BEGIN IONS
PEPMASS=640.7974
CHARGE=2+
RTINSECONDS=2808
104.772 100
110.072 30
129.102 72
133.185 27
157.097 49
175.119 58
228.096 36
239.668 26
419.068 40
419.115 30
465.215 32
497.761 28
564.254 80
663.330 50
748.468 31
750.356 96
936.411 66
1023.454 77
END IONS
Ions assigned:
m/z 175.119: y1 +R
m/z 564.254: y5
m/z 663.330: y6 +V
m/z 750.356: y7 +S
m/z 936.411: y9 +GE
m/z 1023.454: y10 +S
m/z 157.097: b2 +VG
m/z 129.102: a2
Top hit: VGTSGESVSAAC[Carbamidomethyl]R
Assignment confidence: 99%
Modifications: carbamidomethylation on C12; Calculated mass: 1279.5827 Da; Error: -1.9 ppm; Matched intensity: 59%; Backbone bonds with an ion: 7 of 12; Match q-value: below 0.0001; Source protein: KR domain protein (L490_0321, A0ABR4R821); Precursor neutral mass: 1279.580 Da

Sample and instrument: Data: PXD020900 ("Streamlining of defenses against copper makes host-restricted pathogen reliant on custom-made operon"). This one is from Bordetella bronchiseptica. The sample: material: cells; medium: Stainer-Scholte medium. The peptides come from proteins digested with trypsin. Instrument for these spectra: Q Exactive.